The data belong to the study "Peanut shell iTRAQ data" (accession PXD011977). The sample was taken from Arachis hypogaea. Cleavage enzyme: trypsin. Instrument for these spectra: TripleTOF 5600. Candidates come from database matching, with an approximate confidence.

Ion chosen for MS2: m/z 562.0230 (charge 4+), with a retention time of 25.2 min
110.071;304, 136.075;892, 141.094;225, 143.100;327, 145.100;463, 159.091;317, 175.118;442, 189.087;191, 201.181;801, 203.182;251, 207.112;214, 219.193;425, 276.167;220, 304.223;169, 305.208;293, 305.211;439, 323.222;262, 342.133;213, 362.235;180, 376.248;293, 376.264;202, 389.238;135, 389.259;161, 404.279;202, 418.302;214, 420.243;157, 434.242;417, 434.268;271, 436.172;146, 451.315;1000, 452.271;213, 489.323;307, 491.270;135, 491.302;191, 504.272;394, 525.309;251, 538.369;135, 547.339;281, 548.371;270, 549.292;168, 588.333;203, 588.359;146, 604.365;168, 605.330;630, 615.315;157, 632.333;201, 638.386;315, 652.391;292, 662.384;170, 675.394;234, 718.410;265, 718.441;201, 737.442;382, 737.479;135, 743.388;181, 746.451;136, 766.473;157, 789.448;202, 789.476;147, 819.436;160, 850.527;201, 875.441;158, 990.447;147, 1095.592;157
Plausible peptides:
  (itraq8)-WGGLAYDTSDDQQDITR (firm, 99%)
PTMs: an iTRAQ 8-plex tag on the N-terminus | Molecular formula: C89[13C]7H145N26[15N]O35 | Calculated monoisotopic mass: 2244.0602 Da | Error: +1.2 ppm | Intensity explained: 25% | Bonds covered: 8 of 16 | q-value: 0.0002 | Protein: Ribulose bisphosphate carboxylase/oxygenase activase, chloroplastic (Ahy_B02g060813, A0A445AJL0) | Taxon: Arachis hypogaea | Stretches of unproven order: W1-G3, Y6-S9, D10-Q12, D14-I15
Ion assignments: imm(Y) 136.08, imm(W) 159.09, y1 175.12, y2 276.17, tag ion 305.21, y4 504.27, b3 605.33, y5-NH3 615.32, y5 632.33, b4 718.41, b5 789.45, y8 990.45